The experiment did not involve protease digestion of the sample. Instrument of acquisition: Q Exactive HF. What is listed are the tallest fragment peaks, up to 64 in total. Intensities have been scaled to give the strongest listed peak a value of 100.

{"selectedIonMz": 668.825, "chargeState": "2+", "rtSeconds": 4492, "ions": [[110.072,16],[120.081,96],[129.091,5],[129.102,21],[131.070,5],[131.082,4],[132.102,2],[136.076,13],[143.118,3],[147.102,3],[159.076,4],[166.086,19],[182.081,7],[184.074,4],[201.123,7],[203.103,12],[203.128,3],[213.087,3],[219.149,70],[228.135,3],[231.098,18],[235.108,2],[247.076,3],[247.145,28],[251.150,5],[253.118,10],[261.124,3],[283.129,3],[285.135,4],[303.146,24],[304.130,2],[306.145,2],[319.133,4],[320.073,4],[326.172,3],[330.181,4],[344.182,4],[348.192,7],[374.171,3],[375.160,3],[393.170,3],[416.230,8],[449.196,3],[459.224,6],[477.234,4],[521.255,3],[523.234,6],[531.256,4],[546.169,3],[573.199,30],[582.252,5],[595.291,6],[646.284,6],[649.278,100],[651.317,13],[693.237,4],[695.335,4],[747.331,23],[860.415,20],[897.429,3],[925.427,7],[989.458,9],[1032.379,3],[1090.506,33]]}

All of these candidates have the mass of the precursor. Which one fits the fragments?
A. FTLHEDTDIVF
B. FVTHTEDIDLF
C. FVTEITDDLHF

Result: C, FVTEITDDLHF. How many b and y ions match? 2 for A, 6 for B and 14 for C.

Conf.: secure
Marked peaks:
110.072	H immonium
120.081	F immonium
166.086	y1
201.123	internal-VT
203.103	internal-TE-CO
213.087	internal-TE-H2O
219.149	a2
231.098	internal-TE
247.145	b2
251.150	internal-LH
285.135	y2-H2O
303.146	y2
326.172	internal-TEI-H2O
330.181	b3-H2O
344.182	internal-TEI
348.192	b3
374.171	y6 2+
416.230	y3
459.224	b4-H2O
477.234	b4
531.256	y4
595.291	y10 2+
646.284	y5
747.331	y6
860.415	y7
989.458	y8
1090.506	y9